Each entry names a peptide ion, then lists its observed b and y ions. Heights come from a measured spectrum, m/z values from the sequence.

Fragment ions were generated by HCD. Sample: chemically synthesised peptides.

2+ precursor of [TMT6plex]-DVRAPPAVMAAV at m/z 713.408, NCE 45
118.086 22 y1
189.123 28 y2
345.197 50 b1
433.258 35 b6(2+)
444.266 15 b2
468.777 100 b7(2+)
518.311 72 b8(2+)
583.831 49 b9(2+)
600.367 23 b3
619.350 12 b10(2+)
671.404 8 b4
755.412 5 y8
865.509 12 b6
936.546 35 b7
982.550 8 y10
1035.615 17 b8
1081.619 12 y11
1166.655 4 b9

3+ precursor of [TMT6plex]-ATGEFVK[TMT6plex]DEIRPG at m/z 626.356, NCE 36
173.092 40 y2
301.207 20 b1
329.193 5 y3
402.255 7 b2
442.277 77 y4
459.276 4 b3
522.306 5 y7(2+)
571.320 51 y5
571.840 4 y8(2+)
588.319 31 b4
596.361 17 b7(2+)
645.374 22 y9(2+)
653.874 100 b8(2+)
686.347 9 y6
709.896 3 y10(2+)
718.395 98 b9(2+)
735.387 19 b5
738.406 11 y11(2+)
774.937 28 b10(2+)
788.930 23 y12(2+)
834.456 5 b6
1043.605 4 y7

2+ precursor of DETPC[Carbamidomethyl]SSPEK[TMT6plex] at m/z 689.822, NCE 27
245.077 9 b2
346.124 7 b3
376.276 4 y1
468.737 1 y6(2+)
517.263 100 y7(2+)
567.787 16 y8(2+)
602.371 36 y3
603.208 1 b5
689.403 11 y4
776.435 12 y5
777.272 3 b7
936.466 4 y6
1033.519 11 y7

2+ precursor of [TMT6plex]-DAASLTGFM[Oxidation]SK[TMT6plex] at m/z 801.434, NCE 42
345.197 100 b1
376.276 55 y1
416.234 69 b2
463.308 32 y2
487.271 58 b3
574.303 73 b4
687.387 25 b5
788.435 17 b6
845.457 16 b7
992.525 8 b8

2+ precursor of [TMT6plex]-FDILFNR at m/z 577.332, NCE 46
175.119 37 y1
289.162 6 y2
377.239 9 b1
436.230 5 y3
492.266 100 b2
549.314 5 y4
605.350 33 b3
662.398 19 y5
718.434 11 b4
777.425 3 y6

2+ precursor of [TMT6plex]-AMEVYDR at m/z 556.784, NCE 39
175.119 100 y1
290.146 4 y2
301.207 15 b1
432.248 11 b2
453.209 3 y3
552.278 13 y4
561.290 46 b3
660.359 29 b4
681.320 3 y5
812.361 7 y6
823.422 7 b5
938.449 22 b6

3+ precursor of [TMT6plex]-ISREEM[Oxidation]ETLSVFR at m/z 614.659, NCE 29
175.119 93 y1
293.697 22 b3(2+)
322.187 6 y2
358.219 21 b4(2+)
422.740 73 b5(2+)
508.288 47 y4
560.779 43 b7(2+)
611.303 10 b8(2+)
621.372 38 y5
667.845 34 b9(2+)
711.361 100 b10(2+)
722.420 53 y6
750.362 10 y12(2+)
760.895 82 b11(2+)
834.429 64 b12(2+)
851.462 33 y7
998.498 10 y8

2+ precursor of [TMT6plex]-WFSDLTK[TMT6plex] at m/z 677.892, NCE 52
376.276 71 y1
416.250 100 b1
477.323 36 y2
563.318 19 b2
590.407 18 y3
650.350 9 b3
705.434 3 y4
765.377 48 b4
792.466 4 y5
878.461 2 b5
939.535 2 y6

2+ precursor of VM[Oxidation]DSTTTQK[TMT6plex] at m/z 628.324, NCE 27
247.111 44 b2
362.138 32 b3
376.276 54 y1
449.170 21 b4
504.334 56 y2
550.218 8 b5
578.789 31 y8(2+)
605.382 83 y3
651.265 11 b6
706.430 94 y4
807.477 32 y5
894.509 31 y6
1009.536 100 y7

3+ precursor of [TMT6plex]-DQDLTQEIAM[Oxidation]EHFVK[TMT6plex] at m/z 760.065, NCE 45
345.197 22 b1
376.276 54 y1
380.239 4 y4(2+)
473.256 12 b2
475.344 40 y2
588.283 100 b3
622.413 31 y3
701.367 31 b4
759.471 5 y4
802.414 20 b5
903.469 3 y13(2+)
930.473 12 b6
1059.516 14 b7
1172.600 2 b8
1243.637 2 b9

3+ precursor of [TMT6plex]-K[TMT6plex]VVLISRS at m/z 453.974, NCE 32
106.050 11 y1
294.218 42 b1(2+)
343.752 33 b2(2+)
349.183 4 y3
393.286 62 b3(2+)
449.828 100 b4(2+)
462.267 11 y4
506.370 58 b5(2+)
549.886 34 b6(2+)
575.351 33 y5
674.420 21 y6
773.488 18 y7

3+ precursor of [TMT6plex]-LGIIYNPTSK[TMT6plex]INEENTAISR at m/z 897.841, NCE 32
175.119 69 y1
262.151 22 y2
343.254 78 b1
375.235 14 y3
400.276 47 b2
513.360 100 b3
547.320 17 y5
626.444 72 b4
661.363 39 y6
752.420 19 y11(2+)
773.474 33 b10(2+)
789.507 25 b5
790.405 11 y7
795.936 19 y12(2+)
830.016 31 b11(2+)
887.037 19 b12(2+)
894.986 61 y14(2+)
903.550 69 b6
951.559 22 b13(2+)
1033.539 36 y16(2+)
1146.575 28 y10
1175.134 17 y19(2+)
1215.686 11 b18(2+)
1259.202 17 b19(2+)

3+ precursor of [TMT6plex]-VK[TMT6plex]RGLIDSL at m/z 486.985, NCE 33
132.102 55 y1
219.134 55 y2
329.239 9 b1
421.802 9 b3(2+)
506.855 9 b5(2+)
563.397 27 b6(2+)
620.911 100 b7(2+)
664.427 45 b8(2+)

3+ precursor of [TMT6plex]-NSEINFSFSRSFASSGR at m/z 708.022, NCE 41
175.119 53 y1
232.140 11 y2
319.172 8 y3
344.213 26 b1
406.204 10 y4
431.245 22 b2
434.225 4 y8(2+)
477.242 18 y5
551.275 6 y10(2+)
560.288 100 b3
624.310 19 y6
668.326 7 y12(2+)
673.372 44 b4
711.342 39 y7
725.347 8 y13(2+)
781.889 12 y14(2+)
787.415 56 b5
846.410 5 y15(2+)
889.926 7 y16(2+)
902.447 4 b14(2+)
934.483 14 b6
974.474 8 b16(2+)
1021.515 9 b7